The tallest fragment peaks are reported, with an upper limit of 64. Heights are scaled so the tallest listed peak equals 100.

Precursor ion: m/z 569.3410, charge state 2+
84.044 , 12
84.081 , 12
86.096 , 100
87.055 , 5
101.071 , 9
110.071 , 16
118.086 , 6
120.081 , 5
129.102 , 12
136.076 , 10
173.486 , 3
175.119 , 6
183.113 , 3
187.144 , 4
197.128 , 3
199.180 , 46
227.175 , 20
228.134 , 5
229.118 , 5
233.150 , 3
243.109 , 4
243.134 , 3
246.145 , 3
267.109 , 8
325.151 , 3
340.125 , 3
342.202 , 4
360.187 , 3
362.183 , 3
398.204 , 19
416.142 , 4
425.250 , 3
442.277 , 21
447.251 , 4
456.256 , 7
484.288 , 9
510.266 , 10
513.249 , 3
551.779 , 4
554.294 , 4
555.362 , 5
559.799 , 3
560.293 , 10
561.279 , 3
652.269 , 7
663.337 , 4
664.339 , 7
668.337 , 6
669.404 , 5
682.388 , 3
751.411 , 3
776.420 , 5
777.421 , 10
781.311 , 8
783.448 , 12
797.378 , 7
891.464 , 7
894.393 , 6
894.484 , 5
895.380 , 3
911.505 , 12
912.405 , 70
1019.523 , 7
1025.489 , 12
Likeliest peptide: LLQNNLPAVR
Chance of being right: 99%
Modifications: none
Formula: C50H88N16O14
Precursor mass error: +0.8 ppm
Bonds covered: 6 of 9
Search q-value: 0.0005
Protein match: T-complex protein 1 subunit epsilon (CCT5, P48643)
Residues the ladder does not order: P7-V9
Peak identities:
84.044 , 12 (Imm-Q-NH3)
84.081 , 12 (none)
86.096 , 100 (Imm-L/I)
87.055 , 5 (Imm-N)
101.071 , 9 (Imm-Q)
110.071 , 16 (none)
118.086 , 6 (none)
120.081 , 5 (none)
129.102 , 12 (none)
136.076 , 10 (none)
173.486 , 3 (none)
175.119 , 6 (y1)
183.113 , 3 (none)
187.144 , 4 (none)
197.128 , 3 (none)
199.180 , 46 (a2)
227.175 , 20 (b2)
228.134 , 5 (none)
229.118 , 5 (none)
233.150 , 3 (none)
243.109 , 4 (none)
243.134 , 3 (none)
246.145 , 3 (none)
267.109 , 8 (none)
325.151 , 3 (none)
340.125 , 3 (none)
342.202 , 4 (none)
360.187 , 3 (none)
362.183 , 3 (none)
398.204 , 19 (none)
416.142 , 4 (none)
425.250 , 3 (y4-NH3)
442.277 , 21 (y4)
447.251 , 4 (none)
456.256 , 7 (y8 2+)
484.288 , 9 (none)
510.266 , 10 (none)
513.249 , 3 (none)
551.779 , 4 (none)
554.294 , 4 (none)
555.362 , 5 (y5)
559.799 , 3 (none)
560.293 , 10 (none)
561.279 , 3 (none)
652.269 , 7 (none)
663.337 , 4 (none)
664.339 , 7 (none)
668.337 , 6 (none)
669.404 , 5 (y6)
682.388 , 3 (none)
751.411 , 3 (none)
776.420 , 5 (none)
777.421 , 10 (none)
781.311 , 8 (none)
783.448 , 12 (y7)
797.378 , 7 (none)
891.464 , 7 (none)
894.393 , 6 (none)
894.484 , 5 (y8-NH3)
895.380 , 3 (none)
911.505 , 12 (y8)
912.405 , 70 (none)
1019.523 , 7 (none)
1025.489 , 12 (none)
Likely also present: IIDENGVHEL (2+), giving 342.20 [b3], 398.20 [y3], 554.29 [y5], 668.34 [y6], 797.38 [y7], 912.41 [y8], 1025.49 [y9]

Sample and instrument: Sample source (organism): Homo sapiens. The sample: run type: fraction series; strain: SK-N-MC expressing HLA-A*02:01; material: cells; health: Ewing sarcoma; treatment: interferon gamma; dose: 100 IU/mL; time: 24 h; extract: HLA class I peptides (bb7.2 immunoprecipitation); fraction: 6. Proteolytic digestion was not part of the sample preparation. Peptides were fragmented with HCD and the spectra were recorded on Orbitrap Fusion.